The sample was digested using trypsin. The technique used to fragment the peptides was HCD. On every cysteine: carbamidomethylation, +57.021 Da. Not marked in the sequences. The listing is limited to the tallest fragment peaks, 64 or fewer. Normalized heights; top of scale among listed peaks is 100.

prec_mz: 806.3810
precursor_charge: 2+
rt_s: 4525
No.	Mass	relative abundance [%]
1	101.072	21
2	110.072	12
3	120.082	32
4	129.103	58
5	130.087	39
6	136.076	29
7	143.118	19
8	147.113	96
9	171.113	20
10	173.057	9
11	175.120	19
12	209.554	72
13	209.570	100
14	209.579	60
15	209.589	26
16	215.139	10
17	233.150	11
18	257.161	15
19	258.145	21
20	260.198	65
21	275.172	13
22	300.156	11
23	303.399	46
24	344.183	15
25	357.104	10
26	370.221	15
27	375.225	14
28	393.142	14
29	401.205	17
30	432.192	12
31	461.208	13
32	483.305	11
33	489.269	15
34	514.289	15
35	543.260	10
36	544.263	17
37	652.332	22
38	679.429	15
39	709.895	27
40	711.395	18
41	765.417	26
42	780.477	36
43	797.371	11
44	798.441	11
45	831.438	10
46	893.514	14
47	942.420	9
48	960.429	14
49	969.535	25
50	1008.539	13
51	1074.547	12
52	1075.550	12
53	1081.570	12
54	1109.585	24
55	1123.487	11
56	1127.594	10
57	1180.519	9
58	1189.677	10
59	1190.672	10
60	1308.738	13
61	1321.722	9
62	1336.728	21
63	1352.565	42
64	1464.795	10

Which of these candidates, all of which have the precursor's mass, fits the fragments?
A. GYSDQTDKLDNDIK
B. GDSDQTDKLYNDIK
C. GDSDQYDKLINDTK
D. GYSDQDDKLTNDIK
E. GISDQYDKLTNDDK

Answer: B
How many b and y ions does each candidate match? 6 for A, 13 for B, 3 for C, 6 for D and 3 for E.

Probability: 99%
Assigned peaks:
- 147.113: y1
- 260.198: y2
- 375.225: y3
- 489.269: y4
- 652.332: y5
- 765.417: y6
- 893.514: y7
- 1008.539: y8
- 1109.585: y9
- 173.057: b2
- 960.429: b9
- 1123.487: b10
- 1352.565: b12
- 129.103: y1-H2O
- 130.087: y1-NH3
- 357.104: b4-H2O
- 942.420: b9-H2O
- 797.371: precursor-H2O^2
- 393.142: int YND
- 101.072: immonium Q
- 136.076: immonium Y